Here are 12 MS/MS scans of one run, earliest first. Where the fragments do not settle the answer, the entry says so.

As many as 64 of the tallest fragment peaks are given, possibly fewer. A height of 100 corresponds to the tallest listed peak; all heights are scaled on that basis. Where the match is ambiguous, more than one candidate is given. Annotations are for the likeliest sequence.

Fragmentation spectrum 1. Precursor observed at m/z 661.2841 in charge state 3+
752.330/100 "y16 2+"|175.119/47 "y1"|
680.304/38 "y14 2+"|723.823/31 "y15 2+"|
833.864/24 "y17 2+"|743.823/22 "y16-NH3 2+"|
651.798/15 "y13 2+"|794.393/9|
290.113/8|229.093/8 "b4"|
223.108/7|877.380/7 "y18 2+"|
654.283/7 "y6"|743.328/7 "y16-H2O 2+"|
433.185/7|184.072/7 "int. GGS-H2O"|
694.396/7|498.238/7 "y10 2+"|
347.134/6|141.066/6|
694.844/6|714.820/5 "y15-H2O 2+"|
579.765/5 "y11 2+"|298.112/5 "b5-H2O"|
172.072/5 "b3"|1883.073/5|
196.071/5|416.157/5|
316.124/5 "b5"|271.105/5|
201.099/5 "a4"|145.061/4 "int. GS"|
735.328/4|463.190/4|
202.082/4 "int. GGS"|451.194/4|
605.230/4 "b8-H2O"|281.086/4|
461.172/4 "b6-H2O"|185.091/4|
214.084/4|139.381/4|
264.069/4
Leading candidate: GGGGSYGSGGSYGGGR[Methyl]GGYSDR - 0.80; GGGGSYGSGGSYGGGRGGYSD[Methyl]R - 0.05

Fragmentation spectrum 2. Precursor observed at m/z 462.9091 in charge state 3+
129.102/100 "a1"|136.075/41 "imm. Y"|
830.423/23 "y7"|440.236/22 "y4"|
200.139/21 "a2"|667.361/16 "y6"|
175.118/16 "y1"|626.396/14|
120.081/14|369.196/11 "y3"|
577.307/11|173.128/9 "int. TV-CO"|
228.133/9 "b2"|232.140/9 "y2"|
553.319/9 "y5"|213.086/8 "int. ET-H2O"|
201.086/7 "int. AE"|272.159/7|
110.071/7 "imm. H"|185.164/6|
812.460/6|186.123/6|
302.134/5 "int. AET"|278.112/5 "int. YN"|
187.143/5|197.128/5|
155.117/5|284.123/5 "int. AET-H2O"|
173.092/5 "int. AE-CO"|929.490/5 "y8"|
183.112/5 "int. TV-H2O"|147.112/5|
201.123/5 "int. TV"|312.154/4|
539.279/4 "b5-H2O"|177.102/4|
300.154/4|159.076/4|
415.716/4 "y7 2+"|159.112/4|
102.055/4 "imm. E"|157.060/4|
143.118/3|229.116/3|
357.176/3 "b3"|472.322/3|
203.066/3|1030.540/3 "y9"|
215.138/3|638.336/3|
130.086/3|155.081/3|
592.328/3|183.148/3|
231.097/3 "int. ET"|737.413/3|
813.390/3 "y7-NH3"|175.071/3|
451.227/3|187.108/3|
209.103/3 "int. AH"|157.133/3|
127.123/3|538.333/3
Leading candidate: [Carbamidomethyl]-VAETVYNIAHGR - 0.70

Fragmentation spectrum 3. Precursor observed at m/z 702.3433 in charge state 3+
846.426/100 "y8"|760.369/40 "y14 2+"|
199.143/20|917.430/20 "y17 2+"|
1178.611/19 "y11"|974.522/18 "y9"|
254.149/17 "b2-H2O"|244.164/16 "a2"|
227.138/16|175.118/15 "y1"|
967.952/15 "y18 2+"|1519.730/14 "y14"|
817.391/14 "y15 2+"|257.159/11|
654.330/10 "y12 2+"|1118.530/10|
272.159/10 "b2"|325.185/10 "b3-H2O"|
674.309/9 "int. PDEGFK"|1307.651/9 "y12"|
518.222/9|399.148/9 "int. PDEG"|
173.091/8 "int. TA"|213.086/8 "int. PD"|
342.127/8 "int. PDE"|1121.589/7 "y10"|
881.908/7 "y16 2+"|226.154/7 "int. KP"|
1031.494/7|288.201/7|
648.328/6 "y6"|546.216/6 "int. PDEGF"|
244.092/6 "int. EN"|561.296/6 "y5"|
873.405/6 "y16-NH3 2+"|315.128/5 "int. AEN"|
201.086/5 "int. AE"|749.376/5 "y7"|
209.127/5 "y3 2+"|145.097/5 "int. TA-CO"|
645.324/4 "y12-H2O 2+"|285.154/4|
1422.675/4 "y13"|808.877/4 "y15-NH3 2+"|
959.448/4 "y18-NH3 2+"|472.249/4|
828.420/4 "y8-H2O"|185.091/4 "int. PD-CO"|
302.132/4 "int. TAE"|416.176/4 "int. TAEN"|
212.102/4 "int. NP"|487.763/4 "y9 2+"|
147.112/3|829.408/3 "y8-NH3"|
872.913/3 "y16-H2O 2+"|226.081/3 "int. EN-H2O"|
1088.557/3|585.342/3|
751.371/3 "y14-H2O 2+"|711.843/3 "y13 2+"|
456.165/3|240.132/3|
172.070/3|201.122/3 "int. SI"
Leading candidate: [Carbamidomethyl]-ITAENPDEGFKPTSGSIER - 0.80

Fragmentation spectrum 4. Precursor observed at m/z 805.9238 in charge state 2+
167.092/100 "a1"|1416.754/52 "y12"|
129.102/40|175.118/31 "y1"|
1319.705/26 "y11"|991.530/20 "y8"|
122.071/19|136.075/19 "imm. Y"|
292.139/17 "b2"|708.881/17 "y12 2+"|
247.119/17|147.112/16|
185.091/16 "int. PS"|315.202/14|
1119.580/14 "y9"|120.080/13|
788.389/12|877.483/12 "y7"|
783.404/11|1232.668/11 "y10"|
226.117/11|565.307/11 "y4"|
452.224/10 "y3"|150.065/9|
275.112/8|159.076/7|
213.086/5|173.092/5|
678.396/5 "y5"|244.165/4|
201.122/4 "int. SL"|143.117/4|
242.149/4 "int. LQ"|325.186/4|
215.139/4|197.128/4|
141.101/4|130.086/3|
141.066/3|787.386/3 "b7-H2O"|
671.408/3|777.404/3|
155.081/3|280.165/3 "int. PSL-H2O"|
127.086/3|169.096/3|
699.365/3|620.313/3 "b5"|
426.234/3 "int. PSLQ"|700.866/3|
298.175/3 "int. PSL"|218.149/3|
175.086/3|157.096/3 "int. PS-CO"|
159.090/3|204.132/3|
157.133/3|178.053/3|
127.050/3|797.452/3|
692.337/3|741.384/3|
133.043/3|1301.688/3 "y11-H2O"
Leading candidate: H[Carbamidomethyl]PSLQNAQIINYR - 0.65; [Carbamidomethyl]-HPSLQNAQIINYR - 0.25

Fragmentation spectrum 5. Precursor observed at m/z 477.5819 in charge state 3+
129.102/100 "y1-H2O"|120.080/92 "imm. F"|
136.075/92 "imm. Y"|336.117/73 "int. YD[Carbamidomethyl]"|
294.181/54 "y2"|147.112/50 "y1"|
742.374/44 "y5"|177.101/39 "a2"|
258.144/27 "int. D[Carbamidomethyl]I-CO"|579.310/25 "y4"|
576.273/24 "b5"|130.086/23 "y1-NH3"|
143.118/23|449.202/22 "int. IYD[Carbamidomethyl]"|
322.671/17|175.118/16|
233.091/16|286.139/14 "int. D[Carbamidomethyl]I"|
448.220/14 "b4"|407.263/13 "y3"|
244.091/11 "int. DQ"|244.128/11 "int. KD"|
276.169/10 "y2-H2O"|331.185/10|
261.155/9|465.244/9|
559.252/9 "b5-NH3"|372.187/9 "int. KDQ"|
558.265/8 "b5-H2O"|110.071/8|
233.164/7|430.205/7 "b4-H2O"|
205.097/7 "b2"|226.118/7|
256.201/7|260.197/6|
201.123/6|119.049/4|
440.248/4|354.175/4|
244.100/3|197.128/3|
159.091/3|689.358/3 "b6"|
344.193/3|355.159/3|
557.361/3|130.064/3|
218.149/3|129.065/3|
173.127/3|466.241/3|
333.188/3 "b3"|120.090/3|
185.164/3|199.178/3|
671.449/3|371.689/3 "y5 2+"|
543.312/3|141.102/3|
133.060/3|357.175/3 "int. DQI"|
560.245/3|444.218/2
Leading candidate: GFKDQIYD[Carbamidomethyl]IFK - 0.90

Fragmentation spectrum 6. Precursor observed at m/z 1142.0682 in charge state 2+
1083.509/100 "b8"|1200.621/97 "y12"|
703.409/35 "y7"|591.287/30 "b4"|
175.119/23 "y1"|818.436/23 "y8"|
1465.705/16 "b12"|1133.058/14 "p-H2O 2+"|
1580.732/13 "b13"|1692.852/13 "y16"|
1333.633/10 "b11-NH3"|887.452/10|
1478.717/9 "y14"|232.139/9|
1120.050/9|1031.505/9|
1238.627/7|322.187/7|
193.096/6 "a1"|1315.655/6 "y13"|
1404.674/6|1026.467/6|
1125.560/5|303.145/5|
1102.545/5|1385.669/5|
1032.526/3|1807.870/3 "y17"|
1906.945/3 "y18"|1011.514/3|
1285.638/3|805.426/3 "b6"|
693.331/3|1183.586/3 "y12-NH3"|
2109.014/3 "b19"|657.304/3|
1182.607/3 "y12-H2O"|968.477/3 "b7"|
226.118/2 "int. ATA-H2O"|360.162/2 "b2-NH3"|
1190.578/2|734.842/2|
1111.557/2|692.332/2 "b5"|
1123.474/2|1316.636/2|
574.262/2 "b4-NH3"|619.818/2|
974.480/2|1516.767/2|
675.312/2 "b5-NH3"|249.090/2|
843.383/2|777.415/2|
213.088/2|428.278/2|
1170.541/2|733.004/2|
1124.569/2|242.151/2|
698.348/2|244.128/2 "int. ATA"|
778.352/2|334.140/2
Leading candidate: [Carbamidomethyl]-YRVDTLYDGPLDDATATAIR - 0.65

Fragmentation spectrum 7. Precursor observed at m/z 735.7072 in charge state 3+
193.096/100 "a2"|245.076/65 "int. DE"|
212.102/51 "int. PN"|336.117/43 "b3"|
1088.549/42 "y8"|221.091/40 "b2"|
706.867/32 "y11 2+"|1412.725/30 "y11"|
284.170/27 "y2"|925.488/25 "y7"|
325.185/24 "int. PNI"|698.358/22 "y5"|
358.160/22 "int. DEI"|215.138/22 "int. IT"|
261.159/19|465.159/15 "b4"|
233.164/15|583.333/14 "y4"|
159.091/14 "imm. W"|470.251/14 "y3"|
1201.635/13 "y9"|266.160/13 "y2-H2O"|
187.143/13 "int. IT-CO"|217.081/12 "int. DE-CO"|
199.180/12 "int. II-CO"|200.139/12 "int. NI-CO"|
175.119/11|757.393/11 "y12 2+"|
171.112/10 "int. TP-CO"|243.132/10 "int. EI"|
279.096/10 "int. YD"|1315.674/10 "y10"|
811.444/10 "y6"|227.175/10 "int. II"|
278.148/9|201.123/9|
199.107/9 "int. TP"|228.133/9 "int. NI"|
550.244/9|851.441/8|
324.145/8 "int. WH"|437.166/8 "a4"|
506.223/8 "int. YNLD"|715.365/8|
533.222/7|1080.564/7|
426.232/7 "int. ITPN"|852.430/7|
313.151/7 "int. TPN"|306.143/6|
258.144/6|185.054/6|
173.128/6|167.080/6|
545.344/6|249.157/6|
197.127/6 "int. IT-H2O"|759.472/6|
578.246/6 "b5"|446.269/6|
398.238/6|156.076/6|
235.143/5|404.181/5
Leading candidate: GYDEIITPNIYNLDLWHK via the M+1 peak - 0.99

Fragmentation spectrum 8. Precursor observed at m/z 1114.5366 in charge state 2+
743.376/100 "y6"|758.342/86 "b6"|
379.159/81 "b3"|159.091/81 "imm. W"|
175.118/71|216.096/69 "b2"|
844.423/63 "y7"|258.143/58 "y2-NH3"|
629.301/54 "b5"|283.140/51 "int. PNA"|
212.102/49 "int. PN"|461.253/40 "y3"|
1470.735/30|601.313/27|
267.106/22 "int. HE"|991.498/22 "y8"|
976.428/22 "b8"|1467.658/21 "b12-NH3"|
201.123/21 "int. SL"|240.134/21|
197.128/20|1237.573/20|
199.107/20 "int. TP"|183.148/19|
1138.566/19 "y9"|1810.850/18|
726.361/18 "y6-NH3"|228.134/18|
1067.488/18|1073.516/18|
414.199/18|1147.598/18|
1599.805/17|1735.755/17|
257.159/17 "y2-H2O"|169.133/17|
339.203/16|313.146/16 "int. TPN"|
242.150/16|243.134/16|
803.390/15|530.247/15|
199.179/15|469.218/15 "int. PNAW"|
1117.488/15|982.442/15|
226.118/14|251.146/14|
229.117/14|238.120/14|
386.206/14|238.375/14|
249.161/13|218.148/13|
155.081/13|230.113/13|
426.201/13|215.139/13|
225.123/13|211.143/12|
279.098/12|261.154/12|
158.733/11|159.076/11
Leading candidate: TNYLHEMSLFFTPNAWQK via the M+1 peak - 0.99

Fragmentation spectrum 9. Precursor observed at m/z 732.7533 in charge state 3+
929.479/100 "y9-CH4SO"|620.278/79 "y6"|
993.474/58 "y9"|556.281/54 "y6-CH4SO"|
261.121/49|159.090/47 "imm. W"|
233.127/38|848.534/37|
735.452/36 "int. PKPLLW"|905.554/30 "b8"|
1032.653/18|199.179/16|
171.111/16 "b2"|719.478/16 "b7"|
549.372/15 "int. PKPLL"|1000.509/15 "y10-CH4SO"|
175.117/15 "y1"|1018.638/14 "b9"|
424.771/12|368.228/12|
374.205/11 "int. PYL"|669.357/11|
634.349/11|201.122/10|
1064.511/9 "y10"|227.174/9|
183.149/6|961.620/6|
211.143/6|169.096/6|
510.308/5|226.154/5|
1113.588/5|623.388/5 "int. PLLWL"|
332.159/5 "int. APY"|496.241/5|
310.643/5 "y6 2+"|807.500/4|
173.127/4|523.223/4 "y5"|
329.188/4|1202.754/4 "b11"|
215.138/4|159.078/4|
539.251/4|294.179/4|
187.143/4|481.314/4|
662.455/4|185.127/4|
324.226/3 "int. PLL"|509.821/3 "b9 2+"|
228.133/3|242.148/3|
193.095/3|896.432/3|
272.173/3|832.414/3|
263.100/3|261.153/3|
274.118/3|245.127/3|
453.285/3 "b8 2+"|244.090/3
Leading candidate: AVPKPLLWLLAPYLPGGM[Oxidation]SR via the M+1 peak - 0.95; AVPKPLLWLLAPYLP[Oxidation]GGMSR via the M+1 peak - 0.05

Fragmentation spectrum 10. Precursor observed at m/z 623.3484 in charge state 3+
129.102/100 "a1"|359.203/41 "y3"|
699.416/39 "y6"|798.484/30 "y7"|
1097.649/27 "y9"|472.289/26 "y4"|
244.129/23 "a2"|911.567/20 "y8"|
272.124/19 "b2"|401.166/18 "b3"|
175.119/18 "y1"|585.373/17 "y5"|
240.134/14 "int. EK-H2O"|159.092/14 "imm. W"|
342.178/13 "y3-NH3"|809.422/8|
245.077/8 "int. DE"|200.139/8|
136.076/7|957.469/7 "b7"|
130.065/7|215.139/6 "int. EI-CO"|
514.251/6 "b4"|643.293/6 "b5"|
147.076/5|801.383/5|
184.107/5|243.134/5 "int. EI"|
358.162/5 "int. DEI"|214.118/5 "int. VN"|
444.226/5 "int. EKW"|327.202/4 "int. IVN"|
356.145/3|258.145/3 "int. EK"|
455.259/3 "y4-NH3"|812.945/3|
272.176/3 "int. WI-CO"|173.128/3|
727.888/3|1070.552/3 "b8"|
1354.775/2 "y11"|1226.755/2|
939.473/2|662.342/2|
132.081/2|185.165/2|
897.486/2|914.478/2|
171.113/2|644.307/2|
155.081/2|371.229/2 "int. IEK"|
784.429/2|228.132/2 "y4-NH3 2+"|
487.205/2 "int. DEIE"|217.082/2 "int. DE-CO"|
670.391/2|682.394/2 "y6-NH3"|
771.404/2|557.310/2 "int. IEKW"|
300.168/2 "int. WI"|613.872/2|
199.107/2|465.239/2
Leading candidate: [Carbamidomethyl]-VDEIEKWIVNLLPSR - 0.70; VD[Carbamidomethyl]EIEKWIVNLLPSR - 0.05

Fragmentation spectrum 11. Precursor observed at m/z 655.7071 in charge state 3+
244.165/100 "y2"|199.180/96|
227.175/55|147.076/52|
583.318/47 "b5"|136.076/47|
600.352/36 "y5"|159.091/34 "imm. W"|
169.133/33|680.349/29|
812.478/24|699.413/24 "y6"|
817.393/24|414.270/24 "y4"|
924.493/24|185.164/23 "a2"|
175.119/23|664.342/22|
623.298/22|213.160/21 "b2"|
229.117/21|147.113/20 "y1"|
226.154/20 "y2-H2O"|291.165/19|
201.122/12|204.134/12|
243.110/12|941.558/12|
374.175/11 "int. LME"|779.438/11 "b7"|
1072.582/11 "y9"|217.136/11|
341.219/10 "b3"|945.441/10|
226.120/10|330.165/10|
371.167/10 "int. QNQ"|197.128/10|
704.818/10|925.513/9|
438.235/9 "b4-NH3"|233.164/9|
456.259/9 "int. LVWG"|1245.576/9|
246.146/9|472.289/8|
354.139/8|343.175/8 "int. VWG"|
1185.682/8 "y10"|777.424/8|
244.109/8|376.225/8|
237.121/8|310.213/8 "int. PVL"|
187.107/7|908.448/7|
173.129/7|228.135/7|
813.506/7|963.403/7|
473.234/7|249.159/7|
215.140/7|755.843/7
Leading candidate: LVQNQPVLMELVWGLPK via the M+1 peak - 0.99

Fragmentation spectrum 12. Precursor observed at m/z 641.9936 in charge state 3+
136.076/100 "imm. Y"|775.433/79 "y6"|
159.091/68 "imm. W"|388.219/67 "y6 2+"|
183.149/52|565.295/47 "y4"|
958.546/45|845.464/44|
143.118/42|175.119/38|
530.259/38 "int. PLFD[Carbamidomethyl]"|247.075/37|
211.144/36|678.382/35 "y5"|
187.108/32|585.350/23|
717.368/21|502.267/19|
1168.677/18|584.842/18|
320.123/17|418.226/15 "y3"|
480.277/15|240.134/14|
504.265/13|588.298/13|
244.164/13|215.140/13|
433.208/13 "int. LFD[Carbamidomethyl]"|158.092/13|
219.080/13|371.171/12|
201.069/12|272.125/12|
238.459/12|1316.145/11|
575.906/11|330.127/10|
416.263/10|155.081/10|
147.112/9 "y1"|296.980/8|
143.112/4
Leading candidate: NSYWELWGLPLFD[Carbamidomethyl]VK - 0.35; NSYWELWGLPLFDVK[Carbamidomethyl] - 0.05

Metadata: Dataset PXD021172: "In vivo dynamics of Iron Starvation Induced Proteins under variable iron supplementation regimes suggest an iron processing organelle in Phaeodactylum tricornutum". Material from Phaeodactylum tricornutum was analysed. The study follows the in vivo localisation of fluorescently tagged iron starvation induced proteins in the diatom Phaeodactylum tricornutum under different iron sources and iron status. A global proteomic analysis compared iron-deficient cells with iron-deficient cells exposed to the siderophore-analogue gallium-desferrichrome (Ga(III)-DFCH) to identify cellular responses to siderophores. Sample details: material: cells. Digestion was done with trypsin. Recorded on Q Exactive Plus.